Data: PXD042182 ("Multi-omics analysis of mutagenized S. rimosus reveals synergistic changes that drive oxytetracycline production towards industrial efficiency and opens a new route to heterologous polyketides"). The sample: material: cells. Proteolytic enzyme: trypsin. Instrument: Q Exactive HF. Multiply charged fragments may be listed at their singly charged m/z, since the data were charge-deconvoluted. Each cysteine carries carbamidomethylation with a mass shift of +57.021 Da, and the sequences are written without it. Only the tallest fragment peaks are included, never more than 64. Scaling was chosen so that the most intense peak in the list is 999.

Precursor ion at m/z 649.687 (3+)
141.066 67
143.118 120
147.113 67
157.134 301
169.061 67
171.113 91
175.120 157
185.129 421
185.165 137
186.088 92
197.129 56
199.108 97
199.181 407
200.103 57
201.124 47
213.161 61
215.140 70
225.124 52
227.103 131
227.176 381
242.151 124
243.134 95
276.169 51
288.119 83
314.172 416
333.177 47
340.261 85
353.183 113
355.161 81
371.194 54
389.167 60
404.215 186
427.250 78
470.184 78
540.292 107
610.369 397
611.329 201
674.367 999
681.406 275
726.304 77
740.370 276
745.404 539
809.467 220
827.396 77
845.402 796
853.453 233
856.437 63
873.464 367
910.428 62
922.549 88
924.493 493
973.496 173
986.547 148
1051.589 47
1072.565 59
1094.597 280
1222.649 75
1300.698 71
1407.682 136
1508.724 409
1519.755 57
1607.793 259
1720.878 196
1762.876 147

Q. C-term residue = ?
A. Lysine [K].

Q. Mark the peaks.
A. 147.113 is y1, 333.177 is y3, 404.215 is y4, 845.402 is y9, 973.496 is y10, 1407.682 is y14, 1508.724 is y15, 1607.793 is y16, 1720.878 is y17, 227.176 is b2, 340.261 is b3, 827.396 is y9-H2O, 199.181 is a2, 288.119 is internal TGE, 389.167 is internal TGET

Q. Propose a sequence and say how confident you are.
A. LLIVTGETFKPGTADAGEK, 0.99

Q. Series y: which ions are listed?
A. y1, y3, y4, y9, y10, y14, y15, y16 and y17.

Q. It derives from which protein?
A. Gamma-glutamylputrescine oxidoreductase (puuB1, A0ABY3YVJ4), residues 295 to 313.

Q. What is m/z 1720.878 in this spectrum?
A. What appears at m/z 1720.878 is y17, namely the last 17 residues (IVTGETFKPGTADAGEK), charge 1+.